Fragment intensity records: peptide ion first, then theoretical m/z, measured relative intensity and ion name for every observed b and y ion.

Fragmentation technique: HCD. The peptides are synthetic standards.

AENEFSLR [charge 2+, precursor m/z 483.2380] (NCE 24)
175.119 : 0.050 y1+
201.087 : 0.440 b2+
288.203 : 0.050 y2+
315.130 : 0.090 b3+
375.235 : 0.220 y3+
383.198 : 0.120 y6++
444.173 : 0.060 b4+
447.719 : 0.040 y7++
522.303 : 0.420 y4+
591.241 : 0.020 b5+
651.346 : 0.220 y5+
765.389 : 1.000 y6+
894.432 : 0.030 y7+

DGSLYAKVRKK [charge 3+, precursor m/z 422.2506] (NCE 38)
147.113 : 0.160 y1+
173.056 : 0.280 b2+
260.088 : 0.093 b3+
265.692 : 0.013 y4++
275.208 : 0.067 y2+
329.740 : 0.187 y5++
365.258 : 0.320 y6++
431.309 : 0.160 y3+
446.790 : 0.533 y7++
503.332 : 0.133 y8++
530.377 : 0.680 y4+
546.848 : 0.053 y9++
575.359 : 0.067 y10++
658.472 : 0.640 y5+
729.509 : 1.000 y6+
892.573 : 0.427 y7+
1005.657 : 0.027 y8+

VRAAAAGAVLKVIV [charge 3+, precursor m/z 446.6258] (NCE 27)
118.086 : 0.410 y1+
231.170 : 0.090 y2+
270.666 : 0.050 b6++
286.213 : 0.050 y5++
299.177 : 0.070 b7++
330.239 : 0.020 y3+
334.696 : 0.110 b8++
335.747 : 0.130 y6++
384.230 : 0.040 b9++
398.251 : 0.040 b4+
440.772 : 0.030 b10++
458.334 : 0.230 y4+
469.288 : 0.300 b5+
504.819 : 0.060 b11++
540.325 : 0.260 b6+
554.353 : 0.850 b12++
571.418 : 0.610 y5+
597.347 : 0.740 b7+
610.896 : 0.260 b13++
668.384 : 1.000 b8+
670.486 : 0.170 y6+
741.523 : 0.040 y7+
767.452 : 0.270 b9+
798.545 : 0.040 y8+
880.536 : 0.250 b10+
1008.631 : 0.030 b11+